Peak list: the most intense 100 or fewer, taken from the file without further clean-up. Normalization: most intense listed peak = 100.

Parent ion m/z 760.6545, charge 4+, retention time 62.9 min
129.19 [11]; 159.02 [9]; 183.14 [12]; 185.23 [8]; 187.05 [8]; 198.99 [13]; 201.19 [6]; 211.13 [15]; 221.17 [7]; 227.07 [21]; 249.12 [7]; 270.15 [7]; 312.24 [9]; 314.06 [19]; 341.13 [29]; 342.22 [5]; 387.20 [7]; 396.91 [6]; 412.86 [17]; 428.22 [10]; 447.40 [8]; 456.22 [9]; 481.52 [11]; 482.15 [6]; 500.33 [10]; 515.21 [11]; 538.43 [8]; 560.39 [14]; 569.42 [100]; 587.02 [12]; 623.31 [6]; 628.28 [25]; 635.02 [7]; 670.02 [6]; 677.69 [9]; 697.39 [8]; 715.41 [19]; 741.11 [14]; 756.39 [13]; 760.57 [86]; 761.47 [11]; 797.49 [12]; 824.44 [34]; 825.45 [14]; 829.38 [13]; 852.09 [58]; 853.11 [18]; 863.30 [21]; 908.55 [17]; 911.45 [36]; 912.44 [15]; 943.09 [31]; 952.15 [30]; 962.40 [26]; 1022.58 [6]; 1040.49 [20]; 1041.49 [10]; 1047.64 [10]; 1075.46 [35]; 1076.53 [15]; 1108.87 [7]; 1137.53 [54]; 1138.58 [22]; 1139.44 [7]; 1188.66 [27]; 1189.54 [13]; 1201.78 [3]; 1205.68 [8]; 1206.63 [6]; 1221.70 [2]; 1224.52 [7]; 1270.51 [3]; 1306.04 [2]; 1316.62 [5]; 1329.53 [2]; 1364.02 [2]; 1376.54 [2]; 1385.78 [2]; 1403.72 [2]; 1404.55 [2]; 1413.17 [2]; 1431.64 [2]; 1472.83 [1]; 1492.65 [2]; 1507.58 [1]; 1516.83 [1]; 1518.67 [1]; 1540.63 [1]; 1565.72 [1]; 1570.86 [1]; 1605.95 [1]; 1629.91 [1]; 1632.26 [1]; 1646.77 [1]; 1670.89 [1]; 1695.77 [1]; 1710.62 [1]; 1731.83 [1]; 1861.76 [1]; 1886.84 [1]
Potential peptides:
1. RASGQSFEVILKSPSDLSPESPVLSSPPK | 0.99
Chemical formula: C134H219N35O45 | Share of listed intensity explained: 64% | Bonds covered: 18 of 28 | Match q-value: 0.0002 | Species: Mus musculus
Matched peaks: y3 +PPK at 341.13, y4 +S at 428.22, y5 +S at 515.21, y6 +L at 628.28, y8 +PV at 824.44, y8++ at 412.86, y9 +S at 911.45, y9++ at 456.22, y10 +E at 1040.49, y11 +P at 1137.53, y11++ at 569.42, y12 +S at 1224.52, y24++ at 1270.51, b4++ at 187.05, b5 +Q at 500.33, b8 +SFE at 863.30, b9 +V at 962.40, b10 +I at 1075.46, b10++ at 538.43, b11 +L at 1188.66, b12 +K at 1316.62, b13 +S at 1403.72, b16++ +PSD at 852.09, b17++ +L at 908.55, b18++ +S at 952.15, b18+++ at 635.02, y2-NH3 at 227.07, y10-H2O at 1022.58, b2-NH3 at 211.13, b5-H2O at 482.15, b18-H2O++ at 943.09, parent-H2O++++ at 756.39, y8 isotope at 825.45, y9 isotope at 912.44, y10 isotope at 1041.49, b10 isotope at 1076.53, y11 isotope at 1138.58, b11 isotope at 1189.54, b13 isotope at 1404.55

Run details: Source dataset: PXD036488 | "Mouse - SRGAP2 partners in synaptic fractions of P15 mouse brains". The origin of the sample is Mus musculus. Sample conditions: strain: Swiss; material: brain synaptic membrane fraction; time: postnatal day 15; extract: co-immunoprecipitation, on-bead tryptic digest. The digestion used trypsin. Note that the data were acquired on Orbitrap Fusion with HCD fragmentation. The fragment scans are low resolution (about ±0.5 m/z).